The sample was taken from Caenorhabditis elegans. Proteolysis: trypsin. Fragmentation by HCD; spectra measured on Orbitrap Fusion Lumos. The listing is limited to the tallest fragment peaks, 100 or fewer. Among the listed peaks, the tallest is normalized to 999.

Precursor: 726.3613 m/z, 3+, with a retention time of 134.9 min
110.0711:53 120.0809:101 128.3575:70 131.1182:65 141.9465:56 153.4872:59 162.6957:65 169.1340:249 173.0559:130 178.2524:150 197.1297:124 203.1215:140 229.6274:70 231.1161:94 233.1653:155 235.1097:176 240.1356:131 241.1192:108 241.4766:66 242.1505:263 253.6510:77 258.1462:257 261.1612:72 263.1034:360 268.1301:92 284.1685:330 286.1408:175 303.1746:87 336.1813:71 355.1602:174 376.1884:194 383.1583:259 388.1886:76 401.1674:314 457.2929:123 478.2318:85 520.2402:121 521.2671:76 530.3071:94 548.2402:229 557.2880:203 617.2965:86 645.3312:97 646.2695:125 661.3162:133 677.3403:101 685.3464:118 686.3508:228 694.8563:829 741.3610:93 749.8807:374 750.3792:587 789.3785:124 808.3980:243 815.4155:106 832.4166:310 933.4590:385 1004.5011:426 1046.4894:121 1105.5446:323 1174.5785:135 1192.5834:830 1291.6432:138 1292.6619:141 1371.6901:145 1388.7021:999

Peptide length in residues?
Its length is 19 residues.

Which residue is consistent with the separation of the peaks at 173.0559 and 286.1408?
The difference is 113.0849, which corresponds to leucine or isoleucine (L/I), residue mass 113.0841.

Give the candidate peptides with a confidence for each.
N(deam)GIDFIQPVSTATFQC(cam)IHK 0.98

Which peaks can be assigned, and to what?
  284.17 y2
  557.29 y4
  685.35 y5
  832.42 y6
  933.46 y7
  1004.50 y8
  1105.54 y9
  1192.58 y10
  1291.64 y11
  1388.70 y12
  694.86 y12(2+)
  815.42 y14(2+)
  173.06 b2
  286.14 b3
  401.17 b4
  548.24 b5
  661.32 b6
  789.38 b7
  1174.58 y10-H2O
  1371.69 y12-NH3
  686.35 y12-NH3(2+)
  749.88 y13-H2O(2+)
  750.38 y13-NH3(2+)
  268.13 b3-H2O
  383.16 b4-H2O
  258.15 a3
  520.24 a5
  169.13 PV-CO internal
  197.13 PV internal
  233.17 FI-CO internal
  235.11 DF-CO internal
  242.15 IQ internal
  261.16 FI internal
  263.10 DF internal
  376.19 IDF internal
  110.07 imm H
  120.08 imm F

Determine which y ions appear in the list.
y2, y4, y5, y6, y7, y8, y9, y10, y11, y12 and y14.